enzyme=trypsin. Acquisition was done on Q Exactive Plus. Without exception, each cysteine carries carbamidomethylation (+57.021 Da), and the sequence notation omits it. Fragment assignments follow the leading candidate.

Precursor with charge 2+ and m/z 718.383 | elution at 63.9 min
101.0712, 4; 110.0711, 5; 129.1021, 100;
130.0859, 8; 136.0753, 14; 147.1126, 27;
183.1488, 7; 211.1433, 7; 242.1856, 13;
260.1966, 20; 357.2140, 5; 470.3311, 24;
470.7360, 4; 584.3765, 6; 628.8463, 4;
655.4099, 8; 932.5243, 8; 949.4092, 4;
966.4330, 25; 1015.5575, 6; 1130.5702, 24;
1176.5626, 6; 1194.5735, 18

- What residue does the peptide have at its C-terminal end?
  Residue: lysine (K).

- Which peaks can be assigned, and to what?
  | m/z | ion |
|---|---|
| 129.1021 | y1-H2O |
| 130.0859 | y1-NH3 |
| 136.0753 | imm. Y |
| 147.1126 | y1 |
| 183.1488 | PI-CO internal |
| 211.1433 | PI internal |
| 242.1856 | b2 |
| 260.1966 | y2 |
| 357.2140 | b3 |
| 470.3311 | y4 |
| 584.3765 | y5 |
| 655.4099 | y6 |
| 932.5243 | y8 |
| 949.4092 | b8-NH3 |
| 966.4330 | b8 |
| 1015.5575 | y9-CH4SO |
| 1176.5626 | b10 |
| 1194.5735 | y10 |

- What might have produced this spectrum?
  LKDM[Oxidation]NYANPIIK
Match probability: 0.99
Next best: none found